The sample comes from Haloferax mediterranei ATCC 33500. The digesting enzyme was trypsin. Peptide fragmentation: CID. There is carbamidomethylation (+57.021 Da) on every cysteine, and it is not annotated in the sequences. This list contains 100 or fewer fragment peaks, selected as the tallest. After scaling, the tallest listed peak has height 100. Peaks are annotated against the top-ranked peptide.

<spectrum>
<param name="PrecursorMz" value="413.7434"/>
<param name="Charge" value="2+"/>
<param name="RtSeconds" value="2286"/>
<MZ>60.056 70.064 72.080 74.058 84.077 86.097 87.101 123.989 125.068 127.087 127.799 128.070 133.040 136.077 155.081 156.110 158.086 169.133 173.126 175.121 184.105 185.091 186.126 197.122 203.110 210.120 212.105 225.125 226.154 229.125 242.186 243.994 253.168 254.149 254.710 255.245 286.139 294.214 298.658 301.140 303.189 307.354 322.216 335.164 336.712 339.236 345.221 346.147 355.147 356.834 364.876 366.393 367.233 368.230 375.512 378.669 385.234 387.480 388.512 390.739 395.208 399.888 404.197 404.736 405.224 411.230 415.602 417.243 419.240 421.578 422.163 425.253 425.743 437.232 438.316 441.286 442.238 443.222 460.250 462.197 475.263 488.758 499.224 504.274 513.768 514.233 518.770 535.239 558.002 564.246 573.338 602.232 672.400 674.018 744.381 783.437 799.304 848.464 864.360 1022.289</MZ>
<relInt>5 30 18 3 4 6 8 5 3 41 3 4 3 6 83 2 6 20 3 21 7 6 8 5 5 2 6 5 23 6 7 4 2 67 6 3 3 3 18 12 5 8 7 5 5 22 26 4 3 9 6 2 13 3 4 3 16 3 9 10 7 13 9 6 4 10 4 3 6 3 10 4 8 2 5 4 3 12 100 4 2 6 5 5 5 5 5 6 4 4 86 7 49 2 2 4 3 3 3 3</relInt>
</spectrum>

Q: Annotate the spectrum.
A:
ion	m/z
y1 +R	175.121
y3 +GL	345.221
y4 +N(deam)	460.250
y5 +L	573.338
y6 +V	672.400
y6(2+)	336.712
y7(2+) +P	385.234
b2 +GP	155.081
b3 +V	254.149
b4 +L	367.233
y4-18	442.238
y4-17	443.222
a2	127.087
a3	226.154
a4	339.236
precursor-18(2+)	404.736
precursor-17(2+)	405.224
internal-LN(deam)G	286.139
P immonium	70.064
V immonium	72.080
L/I immonium	86.097

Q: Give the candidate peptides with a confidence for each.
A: GPVLN(deam)GLR
Match probability: 99%

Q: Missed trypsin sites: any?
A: Missed sites: 0.

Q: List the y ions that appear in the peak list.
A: y1, y3, y4, y5, y6 and y7.

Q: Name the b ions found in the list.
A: b2, b3 and b4.

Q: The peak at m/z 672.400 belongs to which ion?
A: The ion y6 accounts for m/z 672.400: the last 6 residues (VLNGLR), charge 1+.